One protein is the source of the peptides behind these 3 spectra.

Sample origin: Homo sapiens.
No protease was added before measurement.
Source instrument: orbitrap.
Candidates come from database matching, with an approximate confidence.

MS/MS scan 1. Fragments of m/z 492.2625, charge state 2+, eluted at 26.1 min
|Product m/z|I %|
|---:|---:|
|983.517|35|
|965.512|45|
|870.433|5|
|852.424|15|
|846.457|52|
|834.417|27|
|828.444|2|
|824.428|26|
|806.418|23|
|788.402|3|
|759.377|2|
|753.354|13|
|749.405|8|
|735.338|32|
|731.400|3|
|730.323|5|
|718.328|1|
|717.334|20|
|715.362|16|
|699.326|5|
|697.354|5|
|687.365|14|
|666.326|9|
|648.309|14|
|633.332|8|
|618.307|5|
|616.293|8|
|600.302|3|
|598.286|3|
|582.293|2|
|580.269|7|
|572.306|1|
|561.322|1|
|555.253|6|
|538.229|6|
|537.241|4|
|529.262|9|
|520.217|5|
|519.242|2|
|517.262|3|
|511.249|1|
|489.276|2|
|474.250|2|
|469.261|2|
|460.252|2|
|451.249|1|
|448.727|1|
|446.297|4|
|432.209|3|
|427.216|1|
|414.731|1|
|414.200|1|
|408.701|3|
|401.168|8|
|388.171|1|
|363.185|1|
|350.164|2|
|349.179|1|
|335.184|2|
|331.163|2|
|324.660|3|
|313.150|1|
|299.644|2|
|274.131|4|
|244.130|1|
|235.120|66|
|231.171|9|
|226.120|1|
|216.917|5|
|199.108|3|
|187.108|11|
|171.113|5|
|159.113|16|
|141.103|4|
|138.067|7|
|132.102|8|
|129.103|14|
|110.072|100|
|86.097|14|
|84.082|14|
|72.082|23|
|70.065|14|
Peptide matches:
- HPTSDKSVL (confidence 0.99)
Peaks accounted for:
| m/z | ion |
|---|---|
| 70.065 | Imm-P |
| 72.082 | Imm-V |
| 84.082 | Imm-K-17 |
| 86.097 | Imm-L/I |
| 110.072 | Imm-H |
| 132.102 | y1 |
| 159.113 | int SV-28 |
| 171.113 | int PT-28 |
| 187.108 | int SV |
| 199.108 | int PT |
| 231.171 | y2 |
| 235.120 | b2 |
| 244.130 | int DK |
| 313.150 | int SDK-18 |
| 324.660 | b6-18^2+ |
| 331.163 | int SDK |
| 401.168 | int PTSD |
| 414.731 | y8-18^2+ |
| 432.209 | int TSDK |
| 446.297 | y4 |
| 520.217 | b5-18 |
| 529.262 | int PTSDK |
| 538.229 | b5 |
| 561.322 | y5 |
| 616.293 | int PTSDKS |
| 648.309 | b6-18 |
| 666.326 | b6 |
| 731.400 | y7-18 |
| 735.338 | b7-18 |
| 749.405 | y7 |
| 753.354 | b7 |
| 824.428 | a8 |
| 828.444 | y8-18 |
| 834.417 | b8-18 |
| 846.457 | y8 |
| 852.424 | b8 |
| 983.517 | parent |

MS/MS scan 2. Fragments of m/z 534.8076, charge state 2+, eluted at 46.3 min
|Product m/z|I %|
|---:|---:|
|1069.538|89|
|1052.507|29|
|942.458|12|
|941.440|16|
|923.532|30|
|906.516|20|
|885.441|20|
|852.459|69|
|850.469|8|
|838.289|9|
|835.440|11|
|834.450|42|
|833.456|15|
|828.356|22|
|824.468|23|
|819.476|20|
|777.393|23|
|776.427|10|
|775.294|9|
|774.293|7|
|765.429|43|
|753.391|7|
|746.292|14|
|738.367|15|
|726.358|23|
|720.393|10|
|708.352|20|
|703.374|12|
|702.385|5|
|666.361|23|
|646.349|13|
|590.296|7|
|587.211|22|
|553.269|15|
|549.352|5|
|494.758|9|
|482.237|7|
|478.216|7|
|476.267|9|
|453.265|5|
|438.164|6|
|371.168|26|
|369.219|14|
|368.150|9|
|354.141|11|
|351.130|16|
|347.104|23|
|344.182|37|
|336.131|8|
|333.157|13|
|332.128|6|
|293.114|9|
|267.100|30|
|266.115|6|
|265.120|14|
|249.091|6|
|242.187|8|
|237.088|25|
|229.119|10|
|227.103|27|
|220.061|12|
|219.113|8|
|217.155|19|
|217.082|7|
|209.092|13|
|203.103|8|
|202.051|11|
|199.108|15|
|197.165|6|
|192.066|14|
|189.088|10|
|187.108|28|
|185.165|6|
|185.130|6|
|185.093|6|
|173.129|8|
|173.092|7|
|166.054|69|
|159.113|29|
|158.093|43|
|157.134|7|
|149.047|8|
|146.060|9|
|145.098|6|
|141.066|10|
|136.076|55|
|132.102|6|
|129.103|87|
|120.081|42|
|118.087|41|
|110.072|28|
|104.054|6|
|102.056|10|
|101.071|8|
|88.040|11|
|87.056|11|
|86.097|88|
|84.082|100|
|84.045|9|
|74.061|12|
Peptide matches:
- SEHKALVSVV (confidence 0.99)
Peaks accounted for:
| m/z | ion |
|---|---|
| 84.045 | Imm-E-18 |
| 84.082 | Imm-K-17 |
| 86.097 | Imm-L/I |
| 102.056 | Imm-E |
| 110.072 | Imm-H |
| 118.087 | y1 |
| 189.088 | a2 |
| 217.082 | b2 |
| 217.155 | y2 |
| 336.131 | b3-18 |
| 354.141 | b3 |
| 476.267 | b9^2+ |
| 482.237 | b4 |
| 553.269 | b5 |
| 666.361 | b6 |
| 765.429 | b7 |
| 824.468 | a8 |
| 834.450 | b8-18 |
| 835.440 | b8-17 |
| 852.459 | b8 |
Looks chimeric with: NAFKEITTM[+15.9949] (2+), giving y1 166.054, y2 267.100, b3 333.157, y3 368.150, b5 590.296, y7 885.441

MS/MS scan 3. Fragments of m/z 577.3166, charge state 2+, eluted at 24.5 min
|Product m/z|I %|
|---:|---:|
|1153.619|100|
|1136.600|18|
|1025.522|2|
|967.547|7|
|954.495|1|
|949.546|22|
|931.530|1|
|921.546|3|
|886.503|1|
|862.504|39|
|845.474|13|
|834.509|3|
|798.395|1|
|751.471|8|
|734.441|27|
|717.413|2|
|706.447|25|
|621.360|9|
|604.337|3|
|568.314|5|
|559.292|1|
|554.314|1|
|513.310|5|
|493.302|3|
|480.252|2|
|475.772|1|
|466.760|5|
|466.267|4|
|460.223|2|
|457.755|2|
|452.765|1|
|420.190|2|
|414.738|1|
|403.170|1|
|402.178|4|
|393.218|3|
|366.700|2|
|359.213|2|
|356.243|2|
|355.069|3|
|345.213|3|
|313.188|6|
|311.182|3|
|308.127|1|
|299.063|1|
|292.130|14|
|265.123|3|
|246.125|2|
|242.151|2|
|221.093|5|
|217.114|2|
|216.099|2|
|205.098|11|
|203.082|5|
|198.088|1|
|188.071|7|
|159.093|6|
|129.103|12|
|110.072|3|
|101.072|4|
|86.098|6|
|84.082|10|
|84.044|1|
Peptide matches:
- KARHQIQSW (confidence 0.99)
Peaks accounted for:
| m/z | ion |
|---|---|
| 84.044 | Imm-Q-17 |
| 84.082 | Imm-K-17 |
| 86.098 | Imm-L/I |
| 101.072 | Imm-Q |
| 110.072 | Imm-H |
| 159.093 | Imm-W |
| 198.088 | int QS-18 |
| 205.098 | y1 |
| 216.099 | int QS |
| 242.151 | int QI |
| 292.130 | y2 |
| 311.182 | b5^2+ |
| 356.243 | b3 |
| 359.213 | b6-17^2+ |
| 402.178 | y3-18 |
| 420.190 | y3 |
| 466.267 | b8-18^2+ |
| 466.760 | b8-17^2+ |
| 493.302 | b4 |
| 568.314 | parent-18^2+ |
| 604.337 | b5-17 |
| 621.360 | b5 |
| 706.447 | a6 |
| 717.413 | b6-17 |
| 734.441 | b6 |
| 798.395 | y6 |
| 834.509 | a7 |
| 845.474 | b7-17 |
| 862.504 | b7 |
| 931.530 | b8-18 |
| 954.495 | y7 |

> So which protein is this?
Nesprin-1 (SYNE1, Q8NF91).